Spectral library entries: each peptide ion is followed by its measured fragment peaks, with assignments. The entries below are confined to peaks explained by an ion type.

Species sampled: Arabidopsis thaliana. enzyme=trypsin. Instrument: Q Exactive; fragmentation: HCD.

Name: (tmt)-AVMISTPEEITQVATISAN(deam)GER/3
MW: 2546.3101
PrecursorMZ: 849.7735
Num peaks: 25
175.1182 424 y1
199.1070 147 internal TP
227.1017 468 internal PE
230.1123 225 internal TQ
230.1691 213 cleaved tag
356.1432 697 internal PEE
361.1811 999 y3
400.2721 182 b2
459.1806 112 y4-17
476.2076 342 y4
531.3121 370 b3
547.2462 117 y5
634.2741 373 y6
644.3980 436 b4
713.4170 147 b5-18
731.4277 359 b5
747.3580 159 y7
814.4681 401 b6-18
832.4756 746 b6
919.4440 501 y9
1018.5132 212 y10
1058.5728 157 b8
1187.6124 325 b9
1247.6177 108 y12
1248.6158 120 y12 isotope
Assignment confidence: near certain, 99%

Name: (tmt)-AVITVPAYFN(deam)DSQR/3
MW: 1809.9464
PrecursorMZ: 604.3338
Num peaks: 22
120.0829 563 imm F
136.0780 999 imm Y
141.1047 684 internal PA-28
169.1003 632 internal PA
175.1223 401 y1
230.1739 528 cleaved tag
273.2178 135 a1
301.2122 294 b1
332.1666 111 internal PAY
372.2880 146 a2
390.2166 507 y3
400.2829 755 b2
505.2470 293 y4
513.3701 546 b3
596.4060 625 b4-18
614.4183 800 b4
620.2732 210 y5
695.4778 162 b5-18
713.4839 291 b5
767.3439 233 y6
930.4066 214 y7
1001.4536 156 y8
Assignment confidence: near certain, 99%

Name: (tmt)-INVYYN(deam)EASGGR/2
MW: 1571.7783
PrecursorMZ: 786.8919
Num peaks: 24
136.0752 130 imm Y
158.0919 111 y1-17
175.1184 170 y1
230.1691 999 cleaved tag
272.1347 64 y3-17
315.2572 276 a1
343.2532 253 b1
447.2301 144 y5
457.2939 249 b2
458.3038 62 b2 isotope
528.3691 130 a3
556.3633 179 b3
559.2559 57 y6-17
576.2683 710 y6
691.3025 155 y7
692.2942 68 y7 isotope
719.4294 162 b4
854.3640 67 y8
882.4977 75 b5
883.4913 76 b5 isotope
997.5214 195 b6
1017.4157 96 y9
1126.5724 60 b7
1230.5601 100 y11
Assignment confidence: near certain, 99%